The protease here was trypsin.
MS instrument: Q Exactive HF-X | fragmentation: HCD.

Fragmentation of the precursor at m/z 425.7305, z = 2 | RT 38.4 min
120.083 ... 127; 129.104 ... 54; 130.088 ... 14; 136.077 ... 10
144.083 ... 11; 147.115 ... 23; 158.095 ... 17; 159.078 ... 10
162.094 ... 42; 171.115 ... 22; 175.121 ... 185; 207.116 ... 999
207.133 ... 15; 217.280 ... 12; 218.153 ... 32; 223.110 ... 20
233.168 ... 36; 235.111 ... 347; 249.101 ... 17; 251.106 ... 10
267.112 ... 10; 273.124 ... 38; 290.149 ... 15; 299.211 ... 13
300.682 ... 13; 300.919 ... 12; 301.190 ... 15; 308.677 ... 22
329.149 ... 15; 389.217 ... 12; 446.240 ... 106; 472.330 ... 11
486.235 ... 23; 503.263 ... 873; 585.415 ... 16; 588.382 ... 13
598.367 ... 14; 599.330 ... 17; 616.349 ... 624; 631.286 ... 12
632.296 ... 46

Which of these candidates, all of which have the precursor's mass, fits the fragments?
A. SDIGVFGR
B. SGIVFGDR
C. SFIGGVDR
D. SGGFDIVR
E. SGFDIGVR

Best fit: C
The b and y ions that match come to 1 for A, 2 for B, 8 for C, 1 for D and 1 for E.

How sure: very strong, 99%
Fragment assignments:
* 207.116 = a2
* 503.263 = y5
* 616.349 = y6
* 235.111 = b2
* 175.121 = y1
* 120.083 = immonium F
* 446.240 = y4
* 273.124 = y2-NH3
* 486.235 = y5-NH3
* 171.115 = internal IG
* 308.677 = y6++
* 158.095 = y1-NH3
* 329.149 = internal GGVD
* 290.149 = y2
* 389.217 = y3